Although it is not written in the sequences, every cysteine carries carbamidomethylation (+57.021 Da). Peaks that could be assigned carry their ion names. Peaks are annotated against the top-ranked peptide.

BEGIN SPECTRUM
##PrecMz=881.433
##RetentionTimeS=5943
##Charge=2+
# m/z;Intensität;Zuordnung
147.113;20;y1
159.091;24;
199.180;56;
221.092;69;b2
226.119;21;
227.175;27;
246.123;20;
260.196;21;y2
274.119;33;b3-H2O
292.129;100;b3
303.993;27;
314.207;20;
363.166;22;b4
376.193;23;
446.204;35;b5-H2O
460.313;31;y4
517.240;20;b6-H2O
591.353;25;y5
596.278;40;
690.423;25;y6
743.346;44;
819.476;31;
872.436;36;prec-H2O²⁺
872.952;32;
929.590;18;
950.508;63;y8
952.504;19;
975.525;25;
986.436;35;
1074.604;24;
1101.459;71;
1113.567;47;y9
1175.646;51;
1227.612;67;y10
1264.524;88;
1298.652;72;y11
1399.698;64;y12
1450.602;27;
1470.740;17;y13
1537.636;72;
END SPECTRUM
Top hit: YGAATANYMEVMSLLK
Confidence: secure, 99%
PTMs: none; Molecular formula: C78H124N18O24S2; Calculated monoisotopic mass: 1760.8477 Da; Cleavages seen: 12 of 15; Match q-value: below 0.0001; Species: Bos taurus
Apparently also in the isolation window: LISWYDNEFGYSNR/2 at m/z 882.41, with b2 (227.18), b3 (314.21), y3 (376.19), y5 (596.28), y6 (743.35), y8 (986.44), y9 (1101.46), y10 (1264.52), y11 (1450.60), y12 (1537.64)

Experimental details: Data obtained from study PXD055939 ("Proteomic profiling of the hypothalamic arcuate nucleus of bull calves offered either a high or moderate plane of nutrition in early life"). Biological source: Bos taurus. Sample conditions: material: hypothalamic arcuate nucleus. Proteins were cut into peptides with trypsin. Acquisition details: instrument Q Exactive HF, fragmentation HCD.